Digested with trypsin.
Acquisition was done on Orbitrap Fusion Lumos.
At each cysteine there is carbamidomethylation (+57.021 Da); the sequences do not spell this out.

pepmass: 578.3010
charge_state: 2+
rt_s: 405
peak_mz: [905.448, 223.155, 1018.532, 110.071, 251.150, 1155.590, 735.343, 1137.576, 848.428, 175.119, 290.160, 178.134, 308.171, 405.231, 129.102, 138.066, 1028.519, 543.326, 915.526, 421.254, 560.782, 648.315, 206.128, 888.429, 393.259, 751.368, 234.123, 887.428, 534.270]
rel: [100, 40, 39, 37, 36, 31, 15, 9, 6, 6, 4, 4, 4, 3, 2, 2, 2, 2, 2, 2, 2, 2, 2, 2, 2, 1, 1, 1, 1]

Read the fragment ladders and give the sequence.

The precursor m/z of 578.3010 at charge 2+ translates to a neutral mass of 1154.587 Da.

y series (read from the C-terminus; start 19.018, water plus a proton):
y1 175.119: +156.101 = R
y3 405.231: +230.112 = a gap consistent with M + V
y4 534.270: +129.039 = E
y5 648.315: +114.045 = N
y6 735.343: +87.028 = S
y7 848.428: +113.085 = L/I
y8 905.448: +57.020 = G
y9 1018.532: +113.084 = L/I
Delta (MH+ - last y): 137.06 = H

The b series goes from the N-terminus, and its starting value is a proton (1.007):
b2 251.150: +250.143 = a gap consistent with H + L/I
b3 308.171: +57.021 = G
b4 421.254: +113.083 = L/I
b? 751.368: +330.114 = an unassigned stretch
From the last b ion to the whole peptide (MH+, less water): 386.22 = an unassigned stretch

Result: HLGLSNE<gap 230.112>R, incomplete where a mass is shown. Read L as L or I.

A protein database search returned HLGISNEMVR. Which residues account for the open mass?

MV weighs 230.109, for the gap of 230.112.
Its calculated mass is 1154.587 Da, and the precursor gives 1154.587.

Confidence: 0.99
Peaks accounted for:
* 110.071 = immonium H
* 175.119 = y(1)+
* 223.155 = a(2)+
* 251.150 = b(2)+
* 290.160 = b(3)-H2O+
* 308.171 = b(3)+
* 393.259 = a(4)+
* 405.231 = y(3)+
* 421.254 = b(4)+
* 534.270 = y(4)+
* 648.315 = y(5)+
* 735.343 = y(6)+
* 751.368 = b(7)+
* 848.428 = y(7)+
* 888.429 = y(8)-NH3+
* 905.448 = y(8)+
* 1018.532 = y(9)+
* 1155.590 = p+